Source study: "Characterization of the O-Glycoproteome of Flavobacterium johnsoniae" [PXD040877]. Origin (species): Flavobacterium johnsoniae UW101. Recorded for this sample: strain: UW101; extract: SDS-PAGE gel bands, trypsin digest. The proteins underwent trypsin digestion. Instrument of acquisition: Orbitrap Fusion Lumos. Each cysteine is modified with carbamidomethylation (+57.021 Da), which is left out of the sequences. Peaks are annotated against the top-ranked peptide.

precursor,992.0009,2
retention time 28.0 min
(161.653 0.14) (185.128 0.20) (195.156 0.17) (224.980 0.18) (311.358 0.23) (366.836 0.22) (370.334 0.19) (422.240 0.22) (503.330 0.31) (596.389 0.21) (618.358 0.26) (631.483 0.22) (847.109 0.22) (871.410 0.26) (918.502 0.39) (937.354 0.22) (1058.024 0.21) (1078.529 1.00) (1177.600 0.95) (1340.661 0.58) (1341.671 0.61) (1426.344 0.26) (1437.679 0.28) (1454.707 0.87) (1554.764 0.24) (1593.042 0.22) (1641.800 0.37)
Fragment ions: y4 503.330, y5 618.358, y8 918.502, y9 1078.529, y10 1177.600, y11 1340.661, y12 1454.707, b2 185.128, y12-NH3 1437.679, y11 isotope 1341.671
Peptide: IASASVNYVCTQADLSKR
How sure: 0.90
Other contenders: nothing close
Theoretical neutral mass: 1981.9891 Da
Protein: YD repeat protein (Fjoh_2667, A5FDH9)
Protein positions: 800-817
Measured neutral mass: 1981.987 Da